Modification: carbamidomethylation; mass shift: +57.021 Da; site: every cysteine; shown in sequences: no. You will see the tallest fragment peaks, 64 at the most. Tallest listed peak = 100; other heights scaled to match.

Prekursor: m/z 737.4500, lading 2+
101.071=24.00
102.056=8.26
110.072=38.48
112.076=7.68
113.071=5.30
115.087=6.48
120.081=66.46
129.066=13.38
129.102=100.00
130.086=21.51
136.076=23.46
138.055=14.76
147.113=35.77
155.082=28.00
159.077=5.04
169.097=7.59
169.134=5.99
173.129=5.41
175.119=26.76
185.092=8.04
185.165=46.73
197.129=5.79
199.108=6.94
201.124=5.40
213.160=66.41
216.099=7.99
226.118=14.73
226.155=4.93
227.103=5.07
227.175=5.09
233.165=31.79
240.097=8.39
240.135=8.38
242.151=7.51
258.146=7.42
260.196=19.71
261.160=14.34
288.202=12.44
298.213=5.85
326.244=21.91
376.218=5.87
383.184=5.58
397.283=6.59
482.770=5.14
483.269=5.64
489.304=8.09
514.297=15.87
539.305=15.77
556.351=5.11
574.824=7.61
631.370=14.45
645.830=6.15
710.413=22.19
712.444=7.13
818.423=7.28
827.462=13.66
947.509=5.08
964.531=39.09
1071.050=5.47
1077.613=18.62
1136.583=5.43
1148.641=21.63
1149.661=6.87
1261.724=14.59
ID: VLLALHDRAPQLK
Estimated probability: 0.99
Also possible: none close
Mods: none
Molecular formula: C67H116N20O17
Theoretical neutral mass: 1472.8827 Da
Explained intensity: 58%
Bond coverage: 9 of 12
From protein: Set1/Ash2 histone methyltransferase complex subunit ASH2 (ASH2L, Q9UBL3)
Residues: 381-393
Organism: Homo sapiens
Order not shown by the fragments: V1-L2, A9-Q11
Peak annotations: 147.113 = y1, 260.196 = y2, 556.351 = y5, 712.444 = y6, 827.462 = y7, 964.531 = y8, 482.770 = y8++, 1077.613 = y9, 539.305 = y9++, 1148.641 = y10, 574.824 = y10++, 1261.724 = y11, 631.370 = y11++, 213.160 = b2, 326.244 = b3, 397.283 = b4, 129.102 = y1-H2O, 130.086 = y1-NH3, 947.509 = y8-NH3, 185.165 = a2, 169.097 = AP internal, 226.118 = PQ internal, 227.175 = LL internal, 242.151 = QL internal, 298.213 = LLA internal, 101.071 = immonium Q, 110.072 = immonium H, 483.269 = y8++ 13C

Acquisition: Sample species: Homo sapiens. Sample details: material: peripheral blood mononuclear cells; treatment: untreated control; extract: nuclear proteins; method: Q Exactive LC-MS/MS. The digesting enzyme was trypsin. Fragmentation = HCD.